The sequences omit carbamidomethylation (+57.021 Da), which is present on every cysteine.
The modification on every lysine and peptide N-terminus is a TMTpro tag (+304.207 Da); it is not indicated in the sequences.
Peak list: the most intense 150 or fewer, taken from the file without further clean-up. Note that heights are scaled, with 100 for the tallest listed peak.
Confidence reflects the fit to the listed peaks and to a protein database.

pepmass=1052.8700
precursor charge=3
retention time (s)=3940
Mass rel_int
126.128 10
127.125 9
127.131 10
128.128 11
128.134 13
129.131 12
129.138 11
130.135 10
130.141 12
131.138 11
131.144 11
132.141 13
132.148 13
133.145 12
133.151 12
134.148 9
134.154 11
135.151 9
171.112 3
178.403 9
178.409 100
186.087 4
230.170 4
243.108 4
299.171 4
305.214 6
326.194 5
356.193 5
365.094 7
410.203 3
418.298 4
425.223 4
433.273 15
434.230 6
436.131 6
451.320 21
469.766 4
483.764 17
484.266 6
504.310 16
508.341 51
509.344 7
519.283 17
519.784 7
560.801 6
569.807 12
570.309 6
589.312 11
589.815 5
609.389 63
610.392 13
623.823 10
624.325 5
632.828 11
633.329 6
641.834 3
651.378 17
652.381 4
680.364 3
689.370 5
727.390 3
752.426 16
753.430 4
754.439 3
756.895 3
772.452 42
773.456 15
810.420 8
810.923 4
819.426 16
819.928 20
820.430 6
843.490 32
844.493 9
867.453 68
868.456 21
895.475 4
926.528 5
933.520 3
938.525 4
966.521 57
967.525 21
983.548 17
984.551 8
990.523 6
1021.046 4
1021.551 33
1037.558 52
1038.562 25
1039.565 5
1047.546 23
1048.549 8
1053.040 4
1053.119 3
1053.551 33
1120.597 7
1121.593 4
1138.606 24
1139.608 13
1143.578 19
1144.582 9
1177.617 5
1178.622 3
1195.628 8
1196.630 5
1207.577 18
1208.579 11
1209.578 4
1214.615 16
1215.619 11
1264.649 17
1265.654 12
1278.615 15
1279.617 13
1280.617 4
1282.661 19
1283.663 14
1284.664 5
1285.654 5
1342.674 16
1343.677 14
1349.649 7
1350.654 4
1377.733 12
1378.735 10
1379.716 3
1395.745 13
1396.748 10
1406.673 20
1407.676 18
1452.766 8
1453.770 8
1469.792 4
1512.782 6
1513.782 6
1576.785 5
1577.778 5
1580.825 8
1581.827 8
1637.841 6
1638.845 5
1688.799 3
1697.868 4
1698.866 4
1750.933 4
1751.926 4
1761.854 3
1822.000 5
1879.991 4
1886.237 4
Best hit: QAFTDVATGSLGQGLGAACGM[+15.9949]AYTGK
Confidence: 99%
Modifications: oxidation on M21; Formula: C123[13C]14H220N32[15N]4O44S2; Bond coverage: 25 of 25; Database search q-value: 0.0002; Source protein: Transketolase (TKT, P29401); Location: 115-140; Species: Homo sapiens; Observed mass: 3155.588 Da; Order not shown by the fragments: none
Assigned peaks:
451.320,y1
508.341,y2
609.389,y3
772.452,y4
843.490,y5
990.523,y6
1047.546,y7
1207.577,y8
1278.615,y9
1349.649,y10
1406.673,y11
1576.785,y13
1761.854,y15
433.273,b1
504.310,b2
651.378,b3
752.426,b4
867.453,b5
966.521,b6
1037.558,b7
1138.606,b8
1195.628,b9
1282.661,b10
1395.745,b11
1452.766,b12
1580.825,b13
1637.841,b14
1750.933,b15
754.439,y4-H2O
926.528,y6-CH4SO
983.548,y7-CH4SO
1143.578,y8-CH4SO
1214.615,y9-CH4SO
1285.654,y10-CH4SO
1342.674,y11-CH4SO
1512.782,y13-CH4SO
1697.868,y15-CH4SO
1120.597,b8-H2O
1177.617,b9-H2O
1264.649,b10-H2O
1377.733,b11-H2O
938.525,a6
171.112,internal VA
186.087,internal GQ
243.108,internal GQG
299.171,internal LGQ
356.193,internal LGQG
365.094,internal CGM[+15.9949]
436.131,internal ACGM[+15.9949]
305.214,whole tag
126.128,tag reporter
127.125,tag reporter
127.131,tag reporter
128.128,tag reporter
128.134,tag reporter
129.131,tag reporter
129.138,tag reporter
130.135,tag reporter
130.141,tag reporter
131.138,tag reporter
131.144,tag reporter
132.141,tag reporter
132.148,tag reporter
133.145,tag reporter
133.151,tag reporter
134.148,tag reporter
134.154,tag reporter
135.151,tag reporter
509.344,y2 iso1
610.392,y3 iso1
652.381,b3 iso1
753.430,b4 iso1
773.456,y4 iso1
844.493,y5 iso1
868.456,b5 iso1
967.525,b6 iso1
984.551,y7-CH4SO iso1
1038.562,b7 iso1
1039.565,b7 iso2
1048.549,y7 iso1
1121.593,b8-H2O iso1
1139.608,b8 iso1
1144.582,y8-CH4SO iso1
1178.622,b9-H2O iso1
1196.630,b9 iso1
1208.579,y8 iso1
1209.578,y8 iso2
1215.619,y9-CH4SO iso1
1265.654,b10-H2O iso1
1279.617,y9 iso1
1280.617,y9 iso2
1283.663,b10 iso1
1284.664,b10 iso2
1343.677,y11-CH4SO iso1
1350.654,y10 iso1
1378.735,b11-H2O iso1
1396.748,b11 iso1
1407.676,y11 iso1
1453.770,b12 iso1
1513.782,y13-CH4SO iso1
1577.778,y13 iso1
1581.827,b13 iso1
1638.845,b14 iso1
1698.866,y15-CH4SO iso1
1751.926,b15 iso1

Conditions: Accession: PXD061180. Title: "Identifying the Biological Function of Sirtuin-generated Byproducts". The sample is from Homo sapiens. Sample details: strain: HCT116; material: cell lysate; extract: soluble fraction after 48-58 °C heat gradient; multiplexed treatments: water control, O-acetyl-ADP-ribose, ADP-ribose, nicotinamide, NAD, AMP (1 mM each). Proteins were subjected to digestion with trypsin. Fragmentation: HCD; instrument: Orbitrap Fusion Lumos.